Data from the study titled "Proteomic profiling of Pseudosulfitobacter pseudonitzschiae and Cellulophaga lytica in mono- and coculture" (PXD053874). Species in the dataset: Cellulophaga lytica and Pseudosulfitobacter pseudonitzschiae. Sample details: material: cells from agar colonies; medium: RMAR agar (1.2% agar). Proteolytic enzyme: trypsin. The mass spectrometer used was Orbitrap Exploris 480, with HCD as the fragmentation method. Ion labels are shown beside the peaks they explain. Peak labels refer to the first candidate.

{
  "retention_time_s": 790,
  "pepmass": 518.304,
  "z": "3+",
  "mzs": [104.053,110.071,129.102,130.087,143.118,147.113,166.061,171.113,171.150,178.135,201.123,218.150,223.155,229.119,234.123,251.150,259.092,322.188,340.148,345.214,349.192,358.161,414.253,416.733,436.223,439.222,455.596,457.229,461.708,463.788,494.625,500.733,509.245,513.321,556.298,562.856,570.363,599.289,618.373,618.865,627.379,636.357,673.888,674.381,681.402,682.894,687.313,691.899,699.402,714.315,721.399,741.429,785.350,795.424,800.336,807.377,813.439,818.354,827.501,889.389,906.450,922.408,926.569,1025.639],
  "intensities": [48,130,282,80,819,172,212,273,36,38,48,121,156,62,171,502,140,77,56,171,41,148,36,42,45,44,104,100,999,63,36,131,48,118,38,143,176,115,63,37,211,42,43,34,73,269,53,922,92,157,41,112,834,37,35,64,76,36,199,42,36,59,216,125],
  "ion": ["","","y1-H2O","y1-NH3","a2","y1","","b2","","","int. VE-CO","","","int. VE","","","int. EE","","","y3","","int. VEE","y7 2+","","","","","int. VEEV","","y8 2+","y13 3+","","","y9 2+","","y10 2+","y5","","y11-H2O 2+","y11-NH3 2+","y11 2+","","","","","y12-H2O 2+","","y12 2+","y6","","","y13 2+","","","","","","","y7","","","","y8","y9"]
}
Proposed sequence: AVEEVVVKEPKPTK [0.99]
Formula: C70H121N17O22; Matched intensity: 51%; Bond coverage: 11 of 13; Protein's organism: Cellulophaga lytica; Precursor neutral mass: 1551.890 Da
Likely interfering peptide: LHADYSMAK, charge 2, m/z 518.25; its peaks: y2 218.150, b2 251.150, b3 322.188, y3 349.192, y4 436.223, y5 599.289, b6 687.313, y6 714.315, y7 785.350, b7 818.354, b8 889.389, y8 922.408